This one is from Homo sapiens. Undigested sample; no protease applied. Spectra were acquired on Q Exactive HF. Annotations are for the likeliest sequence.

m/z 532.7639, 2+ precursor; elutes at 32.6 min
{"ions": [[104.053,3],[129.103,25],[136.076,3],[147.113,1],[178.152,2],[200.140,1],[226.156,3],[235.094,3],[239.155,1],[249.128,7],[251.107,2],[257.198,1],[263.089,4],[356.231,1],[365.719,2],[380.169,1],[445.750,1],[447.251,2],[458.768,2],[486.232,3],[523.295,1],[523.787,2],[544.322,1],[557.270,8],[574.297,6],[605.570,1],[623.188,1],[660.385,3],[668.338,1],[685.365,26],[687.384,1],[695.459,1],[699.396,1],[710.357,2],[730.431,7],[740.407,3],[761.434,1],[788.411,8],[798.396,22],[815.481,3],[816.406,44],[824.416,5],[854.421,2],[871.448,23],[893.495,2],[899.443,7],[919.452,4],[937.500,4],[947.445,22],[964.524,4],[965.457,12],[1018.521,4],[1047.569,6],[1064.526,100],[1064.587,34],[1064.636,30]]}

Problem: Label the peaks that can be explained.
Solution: 249.13 y2 | 380.17 y3 | 486.23 b4 | 557.27 b5 | 685.37 b6 | 816.41 b7 | 947.45 b8 | 668.34 b6-NH3 | 798.40 b7-H2O | 788.41 a7 | 919.45 a8 | 1064.53 precursor | 104.05 immonium M

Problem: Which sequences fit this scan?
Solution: REAEAKMMV
Confidence: 99%
Not ruled out: none
Probable co-eluting peptide: KLNPYAKTM (2+, m/z 533.29): 251.11 y2 | 356.23 b3 | 687.38 b6 | 710.36 y6 | 815.48 b7